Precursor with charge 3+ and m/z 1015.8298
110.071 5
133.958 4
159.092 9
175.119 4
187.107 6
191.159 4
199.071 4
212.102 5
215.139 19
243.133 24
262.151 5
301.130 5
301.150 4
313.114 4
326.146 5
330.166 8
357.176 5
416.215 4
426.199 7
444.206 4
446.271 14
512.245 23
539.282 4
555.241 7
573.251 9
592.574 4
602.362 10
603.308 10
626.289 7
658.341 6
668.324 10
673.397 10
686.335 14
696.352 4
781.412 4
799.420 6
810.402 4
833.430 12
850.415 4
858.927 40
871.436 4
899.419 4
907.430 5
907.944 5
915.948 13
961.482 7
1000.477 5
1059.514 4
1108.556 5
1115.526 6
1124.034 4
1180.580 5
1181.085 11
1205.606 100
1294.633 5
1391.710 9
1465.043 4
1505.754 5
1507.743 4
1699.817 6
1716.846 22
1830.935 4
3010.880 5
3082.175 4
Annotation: 159.092 is Imm-W | 175.119 is y1 | 212.102 is int(NP) | 215.139 is a2 | 243.133 is b2 | 262.151 is y2 | 301.130 is int(WN) | 301.150 is int(NK[Carboxymethyl]) | 326.146 is int(NPN) | 330.166 is b3 | 357.176 is int(EGGL) | 446.271 is y4 | 512.245 is int(PNNK[Carboxymethyl]) | 555.241 is b6-H2O | 573.251 is b6 | 602.362 is y6 | 603.308 is y11²⁺ | 658.341 is a7 | 668.324 is b7-H2O | 673.397 is y7 | 686.335 is b7 | 696.352 is y12²⁺ | 781.412 is b8-H2O | 799.420 is b8 | 810.402 is y14²⁺ | 833.430 is y8 | 850.415 is y15-NH3²⁺ | 858.927 is y15²⁺ | 907.430 is y16-NH3²⁺ | 915.948 is y16²⁺ | 961.482 is y9 | 1000.477 is y17-NH3²⁺ | 1059.514 is y18²⁺ | 1108.556 is y10 | 1115.526 is y19-NH3²⁺ | 1124.034 is y19²⁺ | 1180.580 is y20²⁺ | 1181.085 is y20²⁺ 13C | 1205.606 is y11 | 1391.710 is y12 | 1505.754 is y13 | 1699.817 is y15-NH3 | 1716.846 is y15
Plausible peptides: {"IESEGGLIETWNPNNK[Carboxymethyl]PFQC[Carbamidomethyl]AGVALSR": "75%"}

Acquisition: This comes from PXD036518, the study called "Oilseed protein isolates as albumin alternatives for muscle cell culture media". Alkaline extraction (pH 12.5), acid precipitation (pH 4.5), resolubilization at pH 7.2, 3 kDa ultrafiltration; DTT/IAA, S-trap trypsin digestion; nanoLC C18 100-min gradient, Orbitrap Exploris 480 DDA. The proteins had been digested by trypsin. MS/MS on Orbitrap Exploris 480, fragmentation by HCD.